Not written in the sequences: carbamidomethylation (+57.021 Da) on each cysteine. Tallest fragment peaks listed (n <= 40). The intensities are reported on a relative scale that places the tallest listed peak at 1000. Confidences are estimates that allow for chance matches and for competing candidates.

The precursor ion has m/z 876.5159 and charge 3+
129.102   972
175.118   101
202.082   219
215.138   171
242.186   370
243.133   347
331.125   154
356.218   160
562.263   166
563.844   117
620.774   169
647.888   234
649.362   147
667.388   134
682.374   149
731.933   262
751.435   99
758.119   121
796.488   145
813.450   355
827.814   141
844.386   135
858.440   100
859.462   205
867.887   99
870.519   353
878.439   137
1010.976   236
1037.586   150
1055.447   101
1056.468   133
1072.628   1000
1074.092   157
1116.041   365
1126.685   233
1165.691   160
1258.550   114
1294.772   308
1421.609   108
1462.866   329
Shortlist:
* EILKPEVVEKPAPAPVVAKEEVKK, probability 90%
Precursor error: -1.9 ppm
Explained intensity: 61%
Backbone bonds with an ion: 7 of 23
Neutral mass: 2626.526 Da
Annotated peaks:
129.102	y1-H2O+
215.138	a2+
242.186	LK internal
243.133	b2+
356.218	b3+
563.844	y10++
647.888	y12++
667.388	b12++
682.374	PEVVEK internal
731.933	y14++
751.435	b14++
870.519	p-H2O+++
1037.586	b9+
1072.628	y20++
1126.685	y10+
1165.691	b10+
1294.772	y12+
1462.866	y14+

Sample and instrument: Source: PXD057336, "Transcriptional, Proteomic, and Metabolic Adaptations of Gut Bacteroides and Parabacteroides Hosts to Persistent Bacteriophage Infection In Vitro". The digesting enzyme was trypsin. The peptide ions were fragmented by HCD; the mass spectrometer was Orbitrap Exploris 480.